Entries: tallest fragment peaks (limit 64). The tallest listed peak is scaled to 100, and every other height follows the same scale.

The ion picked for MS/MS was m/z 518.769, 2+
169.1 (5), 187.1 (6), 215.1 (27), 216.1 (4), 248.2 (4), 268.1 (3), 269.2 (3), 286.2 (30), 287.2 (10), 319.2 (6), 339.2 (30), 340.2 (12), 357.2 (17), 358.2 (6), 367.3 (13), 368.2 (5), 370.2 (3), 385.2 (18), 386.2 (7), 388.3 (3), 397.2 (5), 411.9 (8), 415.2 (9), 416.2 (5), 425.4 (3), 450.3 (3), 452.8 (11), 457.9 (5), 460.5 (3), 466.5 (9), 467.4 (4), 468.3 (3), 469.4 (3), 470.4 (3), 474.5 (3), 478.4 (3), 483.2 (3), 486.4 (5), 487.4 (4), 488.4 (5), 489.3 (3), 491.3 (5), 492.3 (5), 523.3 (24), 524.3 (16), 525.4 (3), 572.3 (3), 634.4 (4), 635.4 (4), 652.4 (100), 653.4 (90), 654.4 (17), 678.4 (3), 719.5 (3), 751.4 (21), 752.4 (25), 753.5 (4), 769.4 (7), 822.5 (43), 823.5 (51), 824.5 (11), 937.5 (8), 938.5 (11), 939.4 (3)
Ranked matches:
1) VDAVEGFATK (almost certain)
Theoretical neutral mass: 1035.5237 Da | Share of listed intensity explained: 44% | Cleavages seen: 7 of 9 | Residues the ladder does not order: G6-F7, T9-K10
Fragment ions: 652.4 [y6]; 822.5 [y8]; 286.2 [b3]; 215.1 [b2]; 523.3 [y5]; 751.4 [y7]; 385.2 [b4]; 357.2 [a4]; 367.3 [b4-H2O]; 411.9 [y8 2+]; 937.5 [y9]; 386.2 [b4 13C]; 187.1 [a2]; 319.2 [y3]; 248.2 [y2]; 634.4 [y6-H2O]; 268.1 [b3-H2O]

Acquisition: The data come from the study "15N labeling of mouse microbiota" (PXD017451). Conditions of this sample: organism: Mus musculus gut microbiota; material: stool; treatment: 15N-labelled diet; mixture: labelled sample plus unlabelled day 0 reference. Protease for the digest: trypsin. Fragmentation was carried out by CID, with LTQ Orbitrap Elite as the instrument. Low-resolution MS/MS; allow 0.5 m/z on fragment masses.